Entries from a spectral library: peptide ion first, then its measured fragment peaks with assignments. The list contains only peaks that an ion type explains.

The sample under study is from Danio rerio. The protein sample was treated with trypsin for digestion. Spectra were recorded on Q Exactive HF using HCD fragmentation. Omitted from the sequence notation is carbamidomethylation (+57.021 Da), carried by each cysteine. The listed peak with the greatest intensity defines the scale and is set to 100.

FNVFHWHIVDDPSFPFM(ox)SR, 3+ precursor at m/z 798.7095
110.072 38 Imm-H
120.081 100 Imm-F
159.091 32 Imm-W
175.120 16 y1
185.093 12 PS internal
262.120 57 b2
324.145 14 HW internal
327.159 20 y5++
361.188 17 b3
484.732 34 b7++
492.732 11 y8++
541.272 23 b8++
556.253 11 y4
589.311 44 y5-CH4SO
645.312 14 b5
648.318 14 b10++
653.310 85 y5
705.833 34 b11++
706.336 37 b11++ iso1
736.378 11 y6-CH4SO
788.871 14 b13-H2O++
800.380 21 y6
823.408 11 y7-CH4SO
831.393 14 b6
887.413 19 y7
920.466 59 y8-CH4SO
968.455 34 b7
984.463 70 y8
1017.479 12 y16++
1035.494 13 y9-CH4SO
1081.542 17 b8
1099.492 9 y9
1150.520 17 y10-CH4SO
1214.520 18 y10
1249.585 13 y11-CH4SO
1295.624 8 b10
1313.575 15 y11
1410.654 22 b11
Conf.: high, 99%

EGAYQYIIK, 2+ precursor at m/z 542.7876
129.103 58 y1-H2O
130.087 39 y1-NH3
136.076 100 Imm-Y
147.113 81 y1
159.077 22 a2
242.186 9 y2-H2O
260.197 64 y2
536.341 21 y4
647.375 14 y5-NH3
664.398 15 y5
827.468 15 y6
Conf.: high, 99%

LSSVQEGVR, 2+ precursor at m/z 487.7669
173.129 42 a2
175.119 29 y1
183.113 14 b2-H2O
201.124 34 b2
270.145 24 b3-H2O
331.208 18 y3
460.255 26 y4
571.283 12 y5-NH3
588.312 69 y5
687.380 29 y6
774.412 100 y7
861.447 87 y8
Conf.: high, 99%

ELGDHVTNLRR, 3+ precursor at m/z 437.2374
110.072 81 Imm-H
175.120 39 y1
215.139 53 a2
225.124 19 b2-H2O
330.202 18 y5++
356.531 17 y9+++
379.736 37 y6++
394.224 17 y10+++
431.235 100 p-H2O+++
525.283 12 y9-H2O++
525.779 13 y9-NH3++
534.292 93 y9++
642.369 13 y5-NH3
Conf.: high, 99%